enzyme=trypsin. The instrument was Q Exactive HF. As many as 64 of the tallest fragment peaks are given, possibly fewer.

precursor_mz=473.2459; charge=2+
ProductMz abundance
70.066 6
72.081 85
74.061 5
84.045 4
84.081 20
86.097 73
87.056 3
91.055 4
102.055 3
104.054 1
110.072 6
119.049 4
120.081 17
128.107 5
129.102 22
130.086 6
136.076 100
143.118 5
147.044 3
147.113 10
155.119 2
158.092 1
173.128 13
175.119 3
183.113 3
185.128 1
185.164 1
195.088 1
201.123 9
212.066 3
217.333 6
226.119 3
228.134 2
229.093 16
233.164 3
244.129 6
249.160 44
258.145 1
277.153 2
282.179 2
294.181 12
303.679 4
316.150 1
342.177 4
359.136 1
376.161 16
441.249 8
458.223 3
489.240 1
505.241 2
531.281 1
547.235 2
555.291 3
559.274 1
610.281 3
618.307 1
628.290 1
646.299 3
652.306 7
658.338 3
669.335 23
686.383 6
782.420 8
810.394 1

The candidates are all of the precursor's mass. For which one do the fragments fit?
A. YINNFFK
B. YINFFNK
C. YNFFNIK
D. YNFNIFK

Answer: A, YINNFFK.

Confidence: 0.99
Fragment assignments: 147.113 y1, 294.181 y2, 441.249 y3, 555.291 y4, 669.335 y5, 782.420 y6, 277.153 b2, 505.241 b4, 652.306 b5, 129.102 y1-H2O, 130.086 y1-NH3, 249.160 a2, 228.134 internal-IN, 229.093 internal-NN, 342.177 internal-INN, 376.161 internal-NNF, 84.081 imm. K-NH3, 86.097 imm. L/I, 87.056 imm. N, 120.081 imm. F, 136.076 imm. Y